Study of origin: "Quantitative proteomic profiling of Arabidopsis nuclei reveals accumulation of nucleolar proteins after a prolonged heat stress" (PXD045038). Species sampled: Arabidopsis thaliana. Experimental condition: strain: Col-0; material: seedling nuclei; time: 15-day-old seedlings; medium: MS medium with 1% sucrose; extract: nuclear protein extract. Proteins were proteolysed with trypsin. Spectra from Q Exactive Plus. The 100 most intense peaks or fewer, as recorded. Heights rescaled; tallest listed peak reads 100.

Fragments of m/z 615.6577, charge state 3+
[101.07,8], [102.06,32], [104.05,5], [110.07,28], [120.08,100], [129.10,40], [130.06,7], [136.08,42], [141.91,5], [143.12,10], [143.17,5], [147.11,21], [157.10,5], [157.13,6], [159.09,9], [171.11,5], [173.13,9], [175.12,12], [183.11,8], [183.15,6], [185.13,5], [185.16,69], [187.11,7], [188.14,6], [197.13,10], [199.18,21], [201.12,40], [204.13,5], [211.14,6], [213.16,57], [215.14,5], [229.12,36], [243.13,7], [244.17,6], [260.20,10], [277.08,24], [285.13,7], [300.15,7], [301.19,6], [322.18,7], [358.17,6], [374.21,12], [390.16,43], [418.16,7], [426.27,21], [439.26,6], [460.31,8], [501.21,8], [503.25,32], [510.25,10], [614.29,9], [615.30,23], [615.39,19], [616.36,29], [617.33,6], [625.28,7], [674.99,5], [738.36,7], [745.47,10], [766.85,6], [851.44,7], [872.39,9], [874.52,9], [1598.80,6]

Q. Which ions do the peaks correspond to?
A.
147.11: y1 +K
260.20: y2 +L
460.31: y4 +SL
745.47: y7 +SVV
874.52: y8 +E
285.13: b2 +HF
501.21: b4 +SE
872.39: b7 +IEE
129.10: y1-H2O
102.06: E immonium
110.07: H immonium
120.08: F immonium

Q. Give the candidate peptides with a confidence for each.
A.
1. HFSEIEEVESVVSLLK 98%

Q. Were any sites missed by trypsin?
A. Missed sites: 0.